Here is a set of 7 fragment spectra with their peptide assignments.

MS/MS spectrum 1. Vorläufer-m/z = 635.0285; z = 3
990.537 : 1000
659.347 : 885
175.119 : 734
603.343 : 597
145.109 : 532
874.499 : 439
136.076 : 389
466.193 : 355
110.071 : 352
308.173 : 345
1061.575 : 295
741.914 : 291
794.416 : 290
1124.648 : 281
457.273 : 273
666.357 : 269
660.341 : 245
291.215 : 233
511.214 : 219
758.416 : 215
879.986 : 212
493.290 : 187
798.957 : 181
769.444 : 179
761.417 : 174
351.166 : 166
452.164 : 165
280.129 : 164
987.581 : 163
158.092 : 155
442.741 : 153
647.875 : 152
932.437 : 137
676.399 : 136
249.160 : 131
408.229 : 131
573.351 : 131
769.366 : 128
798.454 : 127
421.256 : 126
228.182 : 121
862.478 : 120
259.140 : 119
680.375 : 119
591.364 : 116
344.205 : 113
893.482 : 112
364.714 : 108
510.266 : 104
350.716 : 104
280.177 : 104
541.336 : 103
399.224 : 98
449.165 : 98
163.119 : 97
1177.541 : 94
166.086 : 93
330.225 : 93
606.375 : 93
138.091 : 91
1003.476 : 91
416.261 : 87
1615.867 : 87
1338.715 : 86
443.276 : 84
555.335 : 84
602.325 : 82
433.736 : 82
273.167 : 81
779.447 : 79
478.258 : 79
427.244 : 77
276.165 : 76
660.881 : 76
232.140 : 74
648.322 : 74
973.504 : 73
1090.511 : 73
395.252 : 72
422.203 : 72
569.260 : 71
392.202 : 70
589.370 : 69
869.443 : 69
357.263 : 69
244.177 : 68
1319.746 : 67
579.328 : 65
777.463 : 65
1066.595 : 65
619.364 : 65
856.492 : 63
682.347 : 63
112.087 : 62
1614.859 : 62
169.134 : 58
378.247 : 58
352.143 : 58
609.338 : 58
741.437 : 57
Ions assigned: y1 at 175.119, y2 at 276.165, y4 at 510.266, y5 at 609.338, y6 at 666.357, y7 at 794.416, y8 at 893.482, y9 at 990.537, y11 at 1319.746, y12++ at 741.914, y13++ at 798.454, b1 at 308.173, b2 at 421.256, b5++ at 457.273, b7++ at 555.335, b8++ at 619.364, b9++ at 647.875, y1-NH3 at 158.092, y2-NH3 at 259.140, y3-NH3 at 422.203, y9-NH3 at 973.504, a1 at 280.177, int(YGK(itraq4)) at 493.290, int(IYGK(itraq4)) at 606.375, immonium R-NH3 at 112.087, immonium Y at 136.076, tag ion at 145.109, y13++ isotope at 798.957
Top candidate: (itraq4)-YIYGK(itraq4)PVQGVAYTR
Assignment confidence: 99%
Other contenders: none in contention
Theoretical neutral mass: 1902.0607 Da; Precursor mass error: +1.6 ppm; Intensity explained: 38%; Neutral mass: 1902.064 Da; Residues the ladder does not order: G4-K5, A11-Y12

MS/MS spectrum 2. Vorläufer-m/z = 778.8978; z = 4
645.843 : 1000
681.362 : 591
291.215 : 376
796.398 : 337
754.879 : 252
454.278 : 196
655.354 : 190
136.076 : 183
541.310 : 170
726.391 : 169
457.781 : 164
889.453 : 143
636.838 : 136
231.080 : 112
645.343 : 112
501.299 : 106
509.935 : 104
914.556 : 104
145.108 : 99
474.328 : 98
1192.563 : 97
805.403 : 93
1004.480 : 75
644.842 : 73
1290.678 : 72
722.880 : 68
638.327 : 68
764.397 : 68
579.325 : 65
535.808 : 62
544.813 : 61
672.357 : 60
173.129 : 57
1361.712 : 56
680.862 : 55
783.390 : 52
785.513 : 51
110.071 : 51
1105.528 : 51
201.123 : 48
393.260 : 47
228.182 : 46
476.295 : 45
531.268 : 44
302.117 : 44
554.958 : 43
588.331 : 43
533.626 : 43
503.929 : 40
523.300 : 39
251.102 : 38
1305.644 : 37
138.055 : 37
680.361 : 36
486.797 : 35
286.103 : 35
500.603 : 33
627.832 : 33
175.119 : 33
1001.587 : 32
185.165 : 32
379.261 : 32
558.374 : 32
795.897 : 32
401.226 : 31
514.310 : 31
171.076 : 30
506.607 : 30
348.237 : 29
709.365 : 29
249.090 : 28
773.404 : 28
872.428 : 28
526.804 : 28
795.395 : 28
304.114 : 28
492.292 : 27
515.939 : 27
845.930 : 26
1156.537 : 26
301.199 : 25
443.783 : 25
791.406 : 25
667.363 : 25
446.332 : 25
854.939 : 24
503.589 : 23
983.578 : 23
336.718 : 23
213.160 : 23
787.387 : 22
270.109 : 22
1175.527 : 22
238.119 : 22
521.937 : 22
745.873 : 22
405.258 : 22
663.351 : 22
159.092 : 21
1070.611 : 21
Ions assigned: y1 at 291.215, y2 at 454.278, y3 at 541.310, y4 at 655.354, y5 at 726.391, y6 at 889.453, y7 at 1004.480, y8 at 1105.528, y9 at 1192.563, y10 at 1305.644, b2 at 474.328, b4++ at 336.718, b5 at 785.513, b5++ at 393.260, b6 at 914.556, b6++ at 457.781, b7 at 1001.587, b7++ at 501.299, b8++ at 544.813, b9++ at 588.331, b10 at 1290.678, b10++ at 645.843, b11 at 1361.712, b11++ at 681.362, b12++ at 754.879, b13++ at 805.403, b14++ at 854.939, y3-H2O at 523.300, y4-NH3 at 638.327, y5-NH3 at 709.365, y6-NH3 at 872.428, y9-NH3 at 1175.527, b7-H2O at 983.578, b7-H2O++ at 492.292, b8-H2O at 1070.611, b8-H2O++ at 535.808, b9-H2O++ at 579.325, b10-H2O++ at 636.838, b11-H2O++ at 672.357, b12-H2O++ at 745.873, b13-H2O++ at 796.398, b14-H2O++ at 845.930, a2 at 446.332, int(TV-CO) at 173.129, int(VL-CO) at 185.165, int(TV) at 201.123, int(VL) at 213.160, int(M(ox)T-H2O) at 231.080, int(M(ox)T) at 249.090, int(SY) at 251.102, int(ESS-H2O) at 286.103, int(ESS) at 304.114, immonium Y at 136.076, tag ion at 145.108
Top candidate: (itraq4)-GK(itraq4)PTLESSSDAM(ox)TVVLSTDYANSYK(itraq4)
Assignment confidence: 99%
Other contenders: none in contention
Theoretical neutral mass: 3111.5647 Da; Precursor mass error: -0.8 ppm; Intensity explained: 77%; Organism: Mus musculus; Neutral mass: 3111.562 Da; Residues the ladder does not order: G1-K2, P3-T4

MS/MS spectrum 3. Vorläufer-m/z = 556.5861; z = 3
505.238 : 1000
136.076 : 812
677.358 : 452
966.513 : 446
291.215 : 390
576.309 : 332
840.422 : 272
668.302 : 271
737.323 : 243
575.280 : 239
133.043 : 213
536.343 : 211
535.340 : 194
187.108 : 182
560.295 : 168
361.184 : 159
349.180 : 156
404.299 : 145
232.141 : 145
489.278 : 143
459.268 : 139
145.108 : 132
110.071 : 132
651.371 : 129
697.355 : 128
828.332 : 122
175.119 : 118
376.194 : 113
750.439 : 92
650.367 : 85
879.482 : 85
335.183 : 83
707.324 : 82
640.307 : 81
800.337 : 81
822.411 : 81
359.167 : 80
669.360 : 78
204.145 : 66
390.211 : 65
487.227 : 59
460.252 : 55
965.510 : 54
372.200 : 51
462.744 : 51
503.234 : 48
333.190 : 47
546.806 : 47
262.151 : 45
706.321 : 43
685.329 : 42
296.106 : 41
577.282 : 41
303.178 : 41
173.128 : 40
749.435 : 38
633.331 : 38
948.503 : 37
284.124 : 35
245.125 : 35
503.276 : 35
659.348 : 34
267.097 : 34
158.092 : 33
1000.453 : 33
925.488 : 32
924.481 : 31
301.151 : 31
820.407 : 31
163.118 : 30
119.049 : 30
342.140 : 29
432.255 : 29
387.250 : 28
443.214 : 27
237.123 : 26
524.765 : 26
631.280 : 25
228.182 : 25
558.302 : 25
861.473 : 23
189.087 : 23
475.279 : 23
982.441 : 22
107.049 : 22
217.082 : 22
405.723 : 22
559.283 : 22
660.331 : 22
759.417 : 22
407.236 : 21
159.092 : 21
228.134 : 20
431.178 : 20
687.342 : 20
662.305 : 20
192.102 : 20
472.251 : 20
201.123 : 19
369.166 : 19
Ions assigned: y1 at 175.119, y2 at 262.151, y3 at 376.194, y4 at 489.278, y5 at 576.309, y6 at 677.358, y7 at 840.422, y8 at 1000.453, b1 at 232.141, b2 at 303.178, b3 at 390.211, b4 at 505.238, b5 at 668.302, b6 at 828.332, y1-NH3 at 158.092, y2-NH3 at 245.125, y3-NH3 at 359.167, y4-NH3 at 472.251, y5-H2O at 558.302, y5-NH3 at 559.283, y6-H2O at 659.348, y6-NH3 at 660.331, y7-H2O at 822.411, y8-H2O at 982.441, b3-H2O at 372.200, b4-H2O at 487.227, a1 at 204.145, a5 at 640.307, a6 at 800.337, int(SL-CO) at 173.128, int(TS) at 189.087, int(SL) at 201.123, int(LN) at 228.134, immonium C(cam) at 133.043, immonium Y at 136.076, tag ion at 145.108
Top candidate: (itraq4)-SASDYC(cam)YTSLNSR
Assignment confidence: 99%
Other contenders: none in contention
Theoretical neutral mass: 1666.7379 Da; Precursor mass error: -0.8 ppm; Intensity explained: 51%; Organism: Mus musculus; Neutral mass: 1666.736 Da; Residues the ladder does not order: none

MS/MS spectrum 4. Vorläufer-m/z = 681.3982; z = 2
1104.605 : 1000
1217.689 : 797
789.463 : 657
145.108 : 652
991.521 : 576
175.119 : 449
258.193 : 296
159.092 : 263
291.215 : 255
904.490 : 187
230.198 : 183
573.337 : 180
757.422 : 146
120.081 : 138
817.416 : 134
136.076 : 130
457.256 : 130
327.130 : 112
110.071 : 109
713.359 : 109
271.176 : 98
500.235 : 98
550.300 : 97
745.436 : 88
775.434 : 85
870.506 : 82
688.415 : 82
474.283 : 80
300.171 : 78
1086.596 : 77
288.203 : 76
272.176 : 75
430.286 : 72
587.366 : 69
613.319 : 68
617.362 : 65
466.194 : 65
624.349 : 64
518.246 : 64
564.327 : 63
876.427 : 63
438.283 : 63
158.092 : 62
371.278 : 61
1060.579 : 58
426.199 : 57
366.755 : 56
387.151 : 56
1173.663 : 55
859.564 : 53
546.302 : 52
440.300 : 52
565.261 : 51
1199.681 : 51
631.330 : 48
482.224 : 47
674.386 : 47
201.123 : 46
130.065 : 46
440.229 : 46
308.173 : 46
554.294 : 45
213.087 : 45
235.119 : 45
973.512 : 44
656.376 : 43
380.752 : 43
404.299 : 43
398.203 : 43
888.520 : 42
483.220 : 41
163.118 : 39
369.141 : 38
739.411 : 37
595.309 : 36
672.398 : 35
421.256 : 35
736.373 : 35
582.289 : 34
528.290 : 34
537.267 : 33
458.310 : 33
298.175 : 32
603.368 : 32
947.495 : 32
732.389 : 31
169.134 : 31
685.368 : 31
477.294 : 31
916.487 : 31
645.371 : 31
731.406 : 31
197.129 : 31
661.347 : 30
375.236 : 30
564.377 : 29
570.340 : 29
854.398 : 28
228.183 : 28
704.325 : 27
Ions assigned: y1 at 175.119, y2 at 288.203, y3 at 474.283, y4 at 587.366, y5 at 688.415, y6 at 789.463, y7 at 904.490, y8 at 991.521, y9 at 1104.605, b1 at 258.193, b2 at 371.278, b3 at 458.310, b4 at 573.337, b5 at 674.386, b6 at 775.434, b7 at 888.520, y1-NH3 at 158.092, y2-NH3 at 271.176, y3-NH3 at 457.256, y4-NH3 at 570.340, y8-H2O at 973.512, y9-H2O at 1086.596, b3-H2O at 440.300, b5-H2O at 656.376, b6-H2O at 757.422, b7-H2O at 870.506, a1 at 230.198, p-H2O++ at 672.398, int(LS) at 201.123, int(LW-CO) at 272.176, int(LW) at 300.171, immonium W at 159.092, tag ion at 145.108
Top candidate: (itraq4)-ILSDTTLWLR
Assignment confidence: 99%
Other contenders: none in contention
Theoretical neutral mass: 1360.7836 Da; Precursor mass error: -1.3 ppm; Intensity explained: 57%; Organism: Mus musculus; Neutral mass: 1360.782 Da; Residues the ladder does not order: none

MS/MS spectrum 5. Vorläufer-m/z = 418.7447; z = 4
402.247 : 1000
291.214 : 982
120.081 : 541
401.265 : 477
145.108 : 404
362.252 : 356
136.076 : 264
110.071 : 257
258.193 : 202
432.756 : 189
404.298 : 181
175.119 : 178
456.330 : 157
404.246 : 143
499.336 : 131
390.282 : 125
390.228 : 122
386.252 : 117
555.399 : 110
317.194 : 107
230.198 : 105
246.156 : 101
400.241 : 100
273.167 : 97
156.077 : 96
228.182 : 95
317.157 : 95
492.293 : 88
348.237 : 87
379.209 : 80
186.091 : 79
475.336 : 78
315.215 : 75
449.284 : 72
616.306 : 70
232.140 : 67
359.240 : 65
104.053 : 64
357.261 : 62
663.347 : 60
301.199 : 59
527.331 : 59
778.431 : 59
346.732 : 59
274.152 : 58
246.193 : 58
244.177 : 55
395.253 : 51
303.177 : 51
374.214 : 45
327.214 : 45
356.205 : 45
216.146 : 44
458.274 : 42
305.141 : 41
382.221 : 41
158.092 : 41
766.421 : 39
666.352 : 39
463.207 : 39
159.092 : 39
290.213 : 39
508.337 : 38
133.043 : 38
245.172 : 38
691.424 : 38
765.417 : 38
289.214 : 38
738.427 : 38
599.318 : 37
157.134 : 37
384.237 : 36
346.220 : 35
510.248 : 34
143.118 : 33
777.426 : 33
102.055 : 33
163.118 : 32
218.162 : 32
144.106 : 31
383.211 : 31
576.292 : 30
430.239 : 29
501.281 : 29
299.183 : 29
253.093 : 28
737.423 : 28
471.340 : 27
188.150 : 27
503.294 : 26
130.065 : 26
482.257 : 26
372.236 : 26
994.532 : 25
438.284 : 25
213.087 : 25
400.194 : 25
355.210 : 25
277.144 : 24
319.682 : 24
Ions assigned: y1 at 291.214, y2 at 362.252, y3 at 475.336, b1 at 244.177, b2 at 357.261, b3 at 456.330, b4 at 555.399, b5++ at 346.732, b6++ at 404.246, b7++ at 432.756, b10++ at 599.318, int(LVVH) at 449.284, immonium E at 102.055, immonium H at 110.071, immonium F at 120.081, tag ion at 145.108
Top candidate: (itraq4)-VLVVHDGFEGLAK(itraq4)
Assignment confidence: 99%
Other contenders: none in contention
Theoretical neutral mass: 1670.9599 Da; Precursor mass error: -6.1 ppm; Intensity explained: 36%; Organism: Mus musculus; Neutral mass: 1670.950 Da; Residues the ladder does not order: F8-G10

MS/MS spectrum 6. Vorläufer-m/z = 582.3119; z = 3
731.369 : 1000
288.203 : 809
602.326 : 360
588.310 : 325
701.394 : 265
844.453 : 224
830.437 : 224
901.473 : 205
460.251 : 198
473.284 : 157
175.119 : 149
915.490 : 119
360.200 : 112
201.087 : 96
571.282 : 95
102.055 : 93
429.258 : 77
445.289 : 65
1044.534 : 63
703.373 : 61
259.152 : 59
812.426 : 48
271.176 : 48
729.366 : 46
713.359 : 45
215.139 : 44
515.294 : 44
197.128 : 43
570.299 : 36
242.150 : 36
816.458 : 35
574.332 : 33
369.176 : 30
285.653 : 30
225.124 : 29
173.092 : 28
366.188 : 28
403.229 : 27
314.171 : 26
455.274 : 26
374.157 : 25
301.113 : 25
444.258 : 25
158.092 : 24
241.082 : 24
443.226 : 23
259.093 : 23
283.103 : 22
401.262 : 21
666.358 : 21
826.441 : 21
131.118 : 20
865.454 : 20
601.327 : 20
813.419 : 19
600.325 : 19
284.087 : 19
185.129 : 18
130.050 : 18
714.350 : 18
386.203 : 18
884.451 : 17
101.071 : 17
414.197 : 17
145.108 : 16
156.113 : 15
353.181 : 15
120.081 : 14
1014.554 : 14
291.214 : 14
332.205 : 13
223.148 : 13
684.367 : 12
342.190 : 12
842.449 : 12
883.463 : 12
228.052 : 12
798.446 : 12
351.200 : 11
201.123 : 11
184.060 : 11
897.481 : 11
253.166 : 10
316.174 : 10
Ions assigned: y1 at 175.119, y2 at 288.203, y3 at 403.229, y4 at 460.251, y5 at 588.310, y6 at 701.394, y6++ at 351.200, y7 at 830.437, y8 at 901.473, y9 at 1014.554, b1 at 259.152, b2 at 360.200, b3 at 473.284, b4 at 602.326, b5 at 731.369, b6 at 844.453, b7 at 915.490, b8 at 1044.534, y1-NH3 at 158.092, y2-NH3 at 271.176, y3-NH3 at 386.203, y4-NH3 at 443.226, y5-H2O at 570.299, y5-NH3 at 571.282, y5-H2O++ at 285.653, y6-NH3 at 684.367, y7-H2O at 812.426, y8-H2O at 883.463, y8-NH3 at 884.451, b2-H2O at 342.190, b3-H2O at 455.274, b5-H2O at 713.359, b6-H2O at 826.441, b7-H2O at 897.481, a2 at 332.205, a3 at 445.289, a4 at 574.332, a5 at 703.373, a6 at 816.458, int(AE-CO) at 173.092, int(IA) at 185.129, int(TL-H2O) at 197.128, int(AE) at 201.087, int(TL) at 215.139, int(EE-H2O) at 241.082, int(LQ) at 242.150, int(EE) at 259.093, int(QGD) at 301.113, int(EIA) at 314.171, int(LQGD) at 414.197, immonium Q at 101.071, immonium E at 102.055, tag ion at 145.108
Top candidate: (itraq4)-NTLEEIAELQGDIR
Assignment confidence: 99%
Other contenders: none in contention
Theoretical neutral mass: 1743.9125 Da; Precursor mass error: +0.8 ppm; Intensity explained: 89%; Organism: Mus musculus; Neutral mass: 1743.914 Da; Residues the ladder does not order: none

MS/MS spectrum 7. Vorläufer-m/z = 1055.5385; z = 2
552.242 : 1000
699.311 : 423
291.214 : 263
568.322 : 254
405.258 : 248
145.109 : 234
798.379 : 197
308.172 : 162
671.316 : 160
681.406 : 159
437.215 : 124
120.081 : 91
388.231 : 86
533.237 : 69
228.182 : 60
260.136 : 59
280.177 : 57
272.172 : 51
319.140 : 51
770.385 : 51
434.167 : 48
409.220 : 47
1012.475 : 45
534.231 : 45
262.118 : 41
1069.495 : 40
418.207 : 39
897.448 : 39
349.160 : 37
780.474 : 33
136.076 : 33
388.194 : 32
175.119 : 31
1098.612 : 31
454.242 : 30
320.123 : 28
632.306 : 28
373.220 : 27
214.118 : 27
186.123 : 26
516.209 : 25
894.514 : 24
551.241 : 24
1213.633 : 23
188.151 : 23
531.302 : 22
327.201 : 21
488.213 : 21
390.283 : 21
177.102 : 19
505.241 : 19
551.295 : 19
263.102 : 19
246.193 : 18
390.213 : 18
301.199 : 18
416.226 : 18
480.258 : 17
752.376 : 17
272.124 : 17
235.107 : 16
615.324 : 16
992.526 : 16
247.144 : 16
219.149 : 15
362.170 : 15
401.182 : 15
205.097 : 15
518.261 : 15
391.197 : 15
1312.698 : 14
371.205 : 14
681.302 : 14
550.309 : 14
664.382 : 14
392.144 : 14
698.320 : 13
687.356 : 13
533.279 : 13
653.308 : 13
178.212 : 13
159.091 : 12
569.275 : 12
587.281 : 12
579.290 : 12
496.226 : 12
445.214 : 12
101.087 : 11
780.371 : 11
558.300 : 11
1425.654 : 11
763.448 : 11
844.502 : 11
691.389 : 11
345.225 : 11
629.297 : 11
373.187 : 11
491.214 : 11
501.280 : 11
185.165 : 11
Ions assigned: y1 at 291.214, y2 at 405.258, y3 at 568.322, y4 at 681.406, y5 at 780.474, y6 at 894.514, y8 at 1098.612, y9 at 1213.633, y10 at 1312.698, b1 at 308.172, b2 at 437.215, b3 at 552.242, b4 at 699.311, b5 at 798.379, b6 at 897.448, b7 at 1012.475, b8 at 1069.495, y2-NH3 at 388.231, y3-H2O at 550.309, y3-NH3 at 551.295, y4-NH3 at 664.382, y5-NH3 at 763.448, b3-H2O at 534.231, b4-H2O at 681.302, b5-H2O at 780.371, a1 at 280.177, a2 at 409.220, a4 at 671.316, a5 at 770.385, int(GF-CO) at 177.102, int(NV-CO) at 186.123, int(GF) at 205.097, int(NV) at 214.118, int(FV-CO) at 219.149, int(DF-CO) at 235.107, int(FV) at 247.144, int(FN) at 262.118, int(DF) at 263.102, int(VDG) at 272.124, int(GFN) at 319.140, int(DGF) at 320.123, int(NVL) at 327.201, int(DFV) at 362.170, int(LYN) at 391.197, int(EDF) at 392.144, int(GFNV) at 418.207, int(DGFN) at 434.167, int(EDFV) at 491.214, immonium F at 120.081, immonium Y at 136.076, tag ion at 145.109
Top candidate: (itraq4)-YEDFVVDGFNVLYNK(itraq4)
Assignment confidence: 99%
Other contenders: none in contention
Theoretical neutral mass: 2109.0662 Da; Precursor mass error: -1.8 ppm; Intensity explained: 81%; Organism: Mus musculus; Neutral mass: 2109.062 Da; Residues the ladder does not order: none

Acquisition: Species of origin: Mus musculus. Cmtm4 knockout mice made by CRISPR-Cas9 show male infertility. Sperm proteins from pooled knockout and wild-type mice were compared by iTRAQ-labelled quantitative proteomics. Recorded for this sample: material: sperm; itraq mix: Cmtm4 knockout and wild type. The protein sample was treated with trypsin for digestion. The instrument was Q Exactive.